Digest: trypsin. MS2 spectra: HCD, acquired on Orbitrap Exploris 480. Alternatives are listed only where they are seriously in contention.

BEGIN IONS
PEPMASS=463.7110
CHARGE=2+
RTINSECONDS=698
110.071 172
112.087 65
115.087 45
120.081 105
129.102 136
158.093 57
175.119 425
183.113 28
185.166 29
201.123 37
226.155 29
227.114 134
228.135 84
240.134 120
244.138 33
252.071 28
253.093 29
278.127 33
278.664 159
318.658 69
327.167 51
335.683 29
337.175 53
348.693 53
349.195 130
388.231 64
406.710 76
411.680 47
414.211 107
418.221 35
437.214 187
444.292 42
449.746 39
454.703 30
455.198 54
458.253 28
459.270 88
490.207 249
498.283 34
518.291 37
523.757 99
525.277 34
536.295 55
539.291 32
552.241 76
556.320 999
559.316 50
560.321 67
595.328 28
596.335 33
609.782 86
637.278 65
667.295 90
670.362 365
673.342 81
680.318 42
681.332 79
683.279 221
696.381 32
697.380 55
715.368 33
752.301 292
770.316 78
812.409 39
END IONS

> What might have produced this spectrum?
SRMDFDR, 0.99

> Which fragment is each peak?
{"112.087": "R-17 immonium", "120.081": "F immonium", "158.093": "y(1)-17", "175.119": "y(1)", "227.114": "b(2)-17", "244.138": "b(2)", "411.680": "y(6)-17(2+)", "437.214": "y(3)", "454.703": "precursor-18(2+)", "455.198": "precursor-17(2+)", "490.207": "b(4)", "552.241": "y(4)", "637.278": "b(5)", "683.279": "y(5)", "752.301": "b(6)"}

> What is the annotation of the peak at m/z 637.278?
m/z: 637.278 | Ion: b(5) | Description: the first 5 residues (SRMDF), charge 1+

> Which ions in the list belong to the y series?
y1, y3, y4 and y5.

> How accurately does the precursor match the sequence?
Error -0.2 ppm vs. calculated m/z 463.7111.